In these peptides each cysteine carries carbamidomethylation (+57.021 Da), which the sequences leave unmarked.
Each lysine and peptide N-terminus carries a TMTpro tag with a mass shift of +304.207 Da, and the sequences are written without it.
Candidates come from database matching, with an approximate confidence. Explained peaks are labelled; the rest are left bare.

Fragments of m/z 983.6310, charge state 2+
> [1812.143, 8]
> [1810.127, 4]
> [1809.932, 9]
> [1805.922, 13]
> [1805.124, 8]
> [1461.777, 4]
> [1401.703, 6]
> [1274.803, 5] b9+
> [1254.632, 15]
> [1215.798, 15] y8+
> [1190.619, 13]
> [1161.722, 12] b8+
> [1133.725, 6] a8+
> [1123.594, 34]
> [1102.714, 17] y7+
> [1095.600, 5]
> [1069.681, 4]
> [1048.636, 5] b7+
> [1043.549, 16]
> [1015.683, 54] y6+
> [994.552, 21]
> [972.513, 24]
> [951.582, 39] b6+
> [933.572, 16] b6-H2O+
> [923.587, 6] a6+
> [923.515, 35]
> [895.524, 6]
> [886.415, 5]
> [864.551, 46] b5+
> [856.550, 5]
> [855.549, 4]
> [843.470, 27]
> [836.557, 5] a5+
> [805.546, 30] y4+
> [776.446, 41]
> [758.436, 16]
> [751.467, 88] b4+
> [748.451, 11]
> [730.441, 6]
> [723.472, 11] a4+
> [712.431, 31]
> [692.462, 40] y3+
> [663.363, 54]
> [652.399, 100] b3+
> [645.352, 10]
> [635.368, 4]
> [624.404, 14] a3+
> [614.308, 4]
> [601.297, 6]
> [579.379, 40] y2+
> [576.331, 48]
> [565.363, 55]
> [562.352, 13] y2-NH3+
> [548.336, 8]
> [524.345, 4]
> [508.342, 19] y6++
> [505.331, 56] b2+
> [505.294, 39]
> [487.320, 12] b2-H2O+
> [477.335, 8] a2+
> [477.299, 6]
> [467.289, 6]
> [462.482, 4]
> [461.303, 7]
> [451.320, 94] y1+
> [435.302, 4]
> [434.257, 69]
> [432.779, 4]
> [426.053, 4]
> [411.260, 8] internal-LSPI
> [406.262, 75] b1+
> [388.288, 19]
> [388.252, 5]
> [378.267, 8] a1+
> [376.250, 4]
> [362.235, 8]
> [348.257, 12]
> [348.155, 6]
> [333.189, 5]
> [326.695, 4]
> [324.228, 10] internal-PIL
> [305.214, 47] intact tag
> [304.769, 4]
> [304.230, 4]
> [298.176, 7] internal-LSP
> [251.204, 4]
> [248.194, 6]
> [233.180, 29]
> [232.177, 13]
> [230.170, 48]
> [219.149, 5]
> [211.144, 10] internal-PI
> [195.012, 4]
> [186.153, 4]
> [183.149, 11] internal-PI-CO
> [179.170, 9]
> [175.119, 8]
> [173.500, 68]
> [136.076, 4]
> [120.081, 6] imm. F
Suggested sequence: TVFVLSPILLQK
Probability: 99%
Molecular formula: C82[13C]14H162N16[15N]4O22
Calculated mass: 1965.2524 Da
Matched intensity: 49%
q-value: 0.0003
Protein match: Peroxisomal ATPase PEX1 (Pex1, D3ZZB2)
Location: 515-526
Measured neutral mass: 1965.247 Da

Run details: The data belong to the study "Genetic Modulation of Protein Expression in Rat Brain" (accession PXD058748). The analysed material came from Rattus norvegicus. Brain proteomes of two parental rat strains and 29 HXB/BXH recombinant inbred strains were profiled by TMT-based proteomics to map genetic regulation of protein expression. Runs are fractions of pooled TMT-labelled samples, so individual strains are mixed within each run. Sample conditions: material: whole brain. The digestion used trypsin. Instrument: Orbitrap Fusion, HCD.